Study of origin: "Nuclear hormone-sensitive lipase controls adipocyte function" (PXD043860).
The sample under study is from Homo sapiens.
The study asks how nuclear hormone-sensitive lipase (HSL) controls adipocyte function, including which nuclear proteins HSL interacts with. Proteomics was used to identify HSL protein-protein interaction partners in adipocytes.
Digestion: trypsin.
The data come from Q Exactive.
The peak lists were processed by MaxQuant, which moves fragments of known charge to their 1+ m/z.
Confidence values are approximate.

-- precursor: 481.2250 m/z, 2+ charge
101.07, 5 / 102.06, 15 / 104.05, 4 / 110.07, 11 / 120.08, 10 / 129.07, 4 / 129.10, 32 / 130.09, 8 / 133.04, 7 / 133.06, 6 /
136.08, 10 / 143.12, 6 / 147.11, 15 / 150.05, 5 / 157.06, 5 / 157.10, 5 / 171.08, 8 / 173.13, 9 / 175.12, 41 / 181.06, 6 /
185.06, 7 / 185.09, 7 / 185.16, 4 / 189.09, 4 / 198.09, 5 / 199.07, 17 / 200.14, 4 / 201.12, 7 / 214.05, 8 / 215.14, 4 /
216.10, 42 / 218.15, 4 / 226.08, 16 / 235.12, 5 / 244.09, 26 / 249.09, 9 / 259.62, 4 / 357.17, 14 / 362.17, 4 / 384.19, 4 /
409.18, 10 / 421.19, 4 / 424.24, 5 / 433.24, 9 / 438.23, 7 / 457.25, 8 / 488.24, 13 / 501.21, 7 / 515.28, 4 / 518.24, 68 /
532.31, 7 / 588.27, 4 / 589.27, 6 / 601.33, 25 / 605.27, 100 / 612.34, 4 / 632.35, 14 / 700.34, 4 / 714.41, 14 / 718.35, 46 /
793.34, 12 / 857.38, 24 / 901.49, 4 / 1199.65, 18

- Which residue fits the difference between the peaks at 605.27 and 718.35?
  For a gap of 113.08, the match is leucine or isoleucine (L/I), with residue mass 113.08.

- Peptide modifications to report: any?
  No.

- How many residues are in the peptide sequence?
  8 amino acid residues.

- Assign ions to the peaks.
  175.12 (y1) | 421.19 (y3) | 518.24 (y4) | 259.62 (y4(2+)) | 605.27 (y5) | 718.35 (y6) | 244.09 (b2) | 357.17 (b3) | 501.21 (y4-17) | 700.34 (y6-18) | 226.08 (b2-18) | 216.10 (a2) | 157.10 (int SP-28) | 173.13 (int LS-28) | 185.09 (int SP) | 201.12 (int LS) | 102.06 (E immonium) | 104.05 (M immonium)

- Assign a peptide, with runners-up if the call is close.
  NELSPMDR (prob. 99%)

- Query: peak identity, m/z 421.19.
  Peak m/z 421.19 -> y3: the last 3 residues (MDR), charge 1+.

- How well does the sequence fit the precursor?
  The calculated m/z is 481.2240, so the error is +2.0 ppm.